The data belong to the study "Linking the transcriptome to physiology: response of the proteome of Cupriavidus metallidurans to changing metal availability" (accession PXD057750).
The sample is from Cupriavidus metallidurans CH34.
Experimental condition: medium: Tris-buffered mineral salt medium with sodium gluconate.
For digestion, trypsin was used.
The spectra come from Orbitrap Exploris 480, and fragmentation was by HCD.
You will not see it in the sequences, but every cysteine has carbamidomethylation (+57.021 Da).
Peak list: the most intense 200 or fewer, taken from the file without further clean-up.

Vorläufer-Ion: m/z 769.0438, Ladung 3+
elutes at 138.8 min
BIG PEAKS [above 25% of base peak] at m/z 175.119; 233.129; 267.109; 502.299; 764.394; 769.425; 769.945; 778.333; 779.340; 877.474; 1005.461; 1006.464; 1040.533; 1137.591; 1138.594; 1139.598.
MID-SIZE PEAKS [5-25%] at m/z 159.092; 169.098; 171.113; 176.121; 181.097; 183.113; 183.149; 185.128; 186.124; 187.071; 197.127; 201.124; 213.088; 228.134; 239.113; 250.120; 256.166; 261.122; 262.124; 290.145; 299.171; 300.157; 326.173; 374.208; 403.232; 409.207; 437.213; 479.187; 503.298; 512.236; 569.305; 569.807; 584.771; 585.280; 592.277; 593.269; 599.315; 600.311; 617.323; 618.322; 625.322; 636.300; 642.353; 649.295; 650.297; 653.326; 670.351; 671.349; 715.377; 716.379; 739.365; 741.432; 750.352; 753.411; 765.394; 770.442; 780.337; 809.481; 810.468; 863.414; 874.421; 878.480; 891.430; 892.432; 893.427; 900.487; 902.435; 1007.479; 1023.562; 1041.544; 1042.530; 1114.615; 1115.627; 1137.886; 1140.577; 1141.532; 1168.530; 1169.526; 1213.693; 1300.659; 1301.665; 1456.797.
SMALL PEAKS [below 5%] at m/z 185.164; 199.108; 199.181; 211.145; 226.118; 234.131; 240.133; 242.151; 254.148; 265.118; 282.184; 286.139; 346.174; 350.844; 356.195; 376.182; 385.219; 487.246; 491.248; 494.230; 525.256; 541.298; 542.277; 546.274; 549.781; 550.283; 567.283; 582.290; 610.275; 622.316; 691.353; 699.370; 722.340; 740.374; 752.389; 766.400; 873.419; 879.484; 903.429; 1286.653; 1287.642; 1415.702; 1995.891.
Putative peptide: HEPDIGELNYPYLFDVIDR
Assignment confidence: 99%
Lower-ranked matches: nothing close
Matched intensity: 64%; Backbone bonds with an ion: 16 of 18; Observed mass: 2304.110 Da; Order not fixed by the main ion series: H1-E2, P3-D4
Assignments: 175.119 y1, 290.145 y2, 403.232 y3, 502.299 y4, 617.323 y5, 764.394 y6, 877.474 y7, 1040.533 y8, 1137.591 y9, 569.305 y9 2+, 1300.659 y10, 267.109 b2, 479.187 b4, 592.277 b5, 649.295 b6, 778.333 b7, 891.430 b8, 1005.461 b9, 1168.530 b10, 584.771 b10 2+, 385.219 y3-H2O, 599.315 y5-H2O, 300.157 y5-H2O 2+, 873.419 b8-H2O, 437.213 b8-H2O 2+, 494.230 b9-H2O 2+, 239.113 a2, 171.113 internal IG, 187.071 internal GE, 213.088 internal PD, 228.134 internal LN, 233.129 internal YP-CO, 261.122 internal YP, 286.139 internal DIG, 326.173 internal PDI, 374.208 internal PYL, 512.236 internal PDIGE, 625.322 internal PDIGEL, 636.300 internal PYLFD, 176.121 y1 iso1, 234.131 internal YP-CO iso1, 262.124 internal YP iso1, 503.298 y4 iso1, 569.807 y9 2+ iso1, 618.322 y5 iso1, 650.297 b6 iso1, 765.394 y6 iso1, 766.400 y6 iso2, 779.340 b7 iso1, 780.337 b7 iso2, 878.480 y7 iso1, 879.484 y7 iso2, 892.432 b8 iso1, 1006.464 b9 iso1, 1041.544 y8 iso1, 1138.594 y9 iso1, 1139.598 y9 iso2, 1169.526 b10 iso1, 1301.665 y10 iso1